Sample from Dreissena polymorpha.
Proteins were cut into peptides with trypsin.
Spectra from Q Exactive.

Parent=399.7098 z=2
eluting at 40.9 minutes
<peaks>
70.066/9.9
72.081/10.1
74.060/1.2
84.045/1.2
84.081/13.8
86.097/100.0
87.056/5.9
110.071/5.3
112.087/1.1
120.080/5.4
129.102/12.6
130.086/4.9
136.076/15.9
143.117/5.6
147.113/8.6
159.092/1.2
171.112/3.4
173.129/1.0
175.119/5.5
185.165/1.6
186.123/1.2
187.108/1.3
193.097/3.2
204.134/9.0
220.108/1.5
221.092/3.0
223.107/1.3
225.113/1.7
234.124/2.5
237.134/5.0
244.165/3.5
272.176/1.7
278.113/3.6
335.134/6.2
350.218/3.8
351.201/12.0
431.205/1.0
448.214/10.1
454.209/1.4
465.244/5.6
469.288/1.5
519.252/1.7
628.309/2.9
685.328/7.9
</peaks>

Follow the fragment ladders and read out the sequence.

The uncharged mass of the precursor at m/z 399.7098 (2+) is 797.405 Da.

y ions, from the C-terminus, starting at water plus a proton (19.018):
y1 147.113: +128.095 = K
y2 204.134: +57.021 = G
y3 351.201: +147.067 = F
y4 465.244: +114.043 = N
y5 628.309: +163.065 = Y
y6 685.328: +57.019 = G
From the final y ion to the full peptide (MH+): 113.08 = L/I

Reading the b ions from the N-terminus, with a proton (1.007) as the start:
b2 171.112: +170.105 = a gap that could be A + V, or G + L/I
b4 448.214: +277.102 = a gap that could be N + Y
Beyond the last b ion, up to the whole peptide (MH+, less water): 332.19 = a stretch of undetermined residues

The sequence assigned to this spectrum is LGYNFGK, and its computed mass is 797.407 Da. Telling L from I takes more than these masses.

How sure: confident
Annotated peaks: imm K-NH3 84.08, imm L/I 86.10, imm N 87.06, imm F 120.08, y1-H2O 129.10, y1-NH3 130.09, imm Y 136.08, a2 143.12, y1 147.11, b2 171.11, y2-H2O 186.12, y2-NH3 187.11, internal-GY-CO 193.10, y2 204.13, internal-GY 221.09, internal-YN 278.11, internal-GYN 335.13, y3 351.20, b4 448.21, y4 465.24, y5 628.31, y6 685.33